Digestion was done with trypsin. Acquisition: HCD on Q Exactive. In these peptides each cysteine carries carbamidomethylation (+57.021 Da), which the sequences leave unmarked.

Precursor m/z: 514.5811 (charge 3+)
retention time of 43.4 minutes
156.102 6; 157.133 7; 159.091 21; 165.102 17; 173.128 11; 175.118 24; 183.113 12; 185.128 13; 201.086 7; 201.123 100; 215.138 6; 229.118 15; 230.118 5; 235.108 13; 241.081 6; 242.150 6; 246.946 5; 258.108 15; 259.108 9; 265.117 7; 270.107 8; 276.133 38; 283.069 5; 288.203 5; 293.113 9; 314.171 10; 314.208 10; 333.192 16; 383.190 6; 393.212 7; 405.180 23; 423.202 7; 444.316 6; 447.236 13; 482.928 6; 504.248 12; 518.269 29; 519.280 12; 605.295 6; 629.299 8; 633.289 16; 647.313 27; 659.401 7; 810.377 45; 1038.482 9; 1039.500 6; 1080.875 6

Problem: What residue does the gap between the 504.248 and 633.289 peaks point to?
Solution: The spacing comes out at 129.041. That corresponds to glutamate (E), residue mass 129.043.

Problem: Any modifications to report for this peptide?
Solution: No.

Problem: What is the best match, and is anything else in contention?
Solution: DIFQEVYEANWK
Estimated confidence: 0.99
Close rivals: nothing close

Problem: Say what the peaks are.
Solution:
imm(W)	159.091
internal EA	201.086
a2	201.123
b2	229.118
internal QE	258.108
internal YE-CO	265.117
internal FQ	276.133
internal YE	293.113
y2	333.192
y3	447.236
b4	504.248
y4	518.269
a5	605.295
y5-H2O	629.299
b5	633.289
y5	647.313
y6	810.377
y8	1038.482

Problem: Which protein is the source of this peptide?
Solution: Isocitrate dehydrogenase [NADP] (P50218, Nicotiana tabacum), residues 227 to 238; it is shared, with other genes numbering 3.

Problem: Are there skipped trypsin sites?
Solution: None.

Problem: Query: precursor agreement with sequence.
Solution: Since the calculated m/z is 514.5805, the error works out to +1.1 ppm.

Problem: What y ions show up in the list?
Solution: y2, y3, y4, y5, y6 and y8.